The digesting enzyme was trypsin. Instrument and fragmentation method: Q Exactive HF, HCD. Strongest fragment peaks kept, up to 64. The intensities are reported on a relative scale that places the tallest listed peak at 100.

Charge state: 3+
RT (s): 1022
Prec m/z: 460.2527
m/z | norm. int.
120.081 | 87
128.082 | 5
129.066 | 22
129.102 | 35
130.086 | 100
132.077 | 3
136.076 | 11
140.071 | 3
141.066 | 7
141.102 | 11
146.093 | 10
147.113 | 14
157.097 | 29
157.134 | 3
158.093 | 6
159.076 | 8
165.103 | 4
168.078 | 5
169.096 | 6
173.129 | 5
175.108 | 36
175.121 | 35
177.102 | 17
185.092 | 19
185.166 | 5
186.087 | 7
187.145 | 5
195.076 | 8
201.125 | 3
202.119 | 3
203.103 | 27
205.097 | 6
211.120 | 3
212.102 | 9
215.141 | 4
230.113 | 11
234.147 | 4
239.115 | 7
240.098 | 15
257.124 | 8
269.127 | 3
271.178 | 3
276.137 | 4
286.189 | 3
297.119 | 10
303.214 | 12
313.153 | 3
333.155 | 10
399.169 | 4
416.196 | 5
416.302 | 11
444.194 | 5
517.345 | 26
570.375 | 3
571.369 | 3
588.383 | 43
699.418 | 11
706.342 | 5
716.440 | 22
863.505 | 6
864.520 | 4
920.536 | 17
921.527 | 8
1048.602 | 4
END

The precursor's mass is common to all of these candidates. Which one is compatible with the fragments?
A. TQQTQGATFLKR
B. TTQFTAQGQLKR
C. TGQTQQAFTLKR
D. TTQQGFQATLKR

D, which is TTQQGFQATLKR. Series b and y, matched ions: 5 for A, 5 for B, 6 for C and 10 for D.

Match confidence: 0.99
Assigned peaks:
y1+: 175.121
y2+: 303.214
y3+: 416.302
y4+: 517.345
y5+: 588.383
y6+: 716.440
y7+: 863.505
y8+: 920.536
y9+: 1048.602
b2+: 203.103
y1-NH3+: 158.093
y2-NH3+: 286.189
y5-H2O+: 570.375
y6-NH3+: 699.418
b2-H2O+: 185.092
b3-H2O+: 313.153
a2+: 175.108
internal-GF-CO: 177.102
internal-QG: 186.087
internal-TL-CO: 187.145
internal-TQ-CO: 202.119
internal-GF: 205.097
internal-TQ-H2O: 212.102
internal-TL: 215.141
internal-TQ: 230.113
internal-QQ: 257.124
internal-QGF: 333.155
imm F: 120.081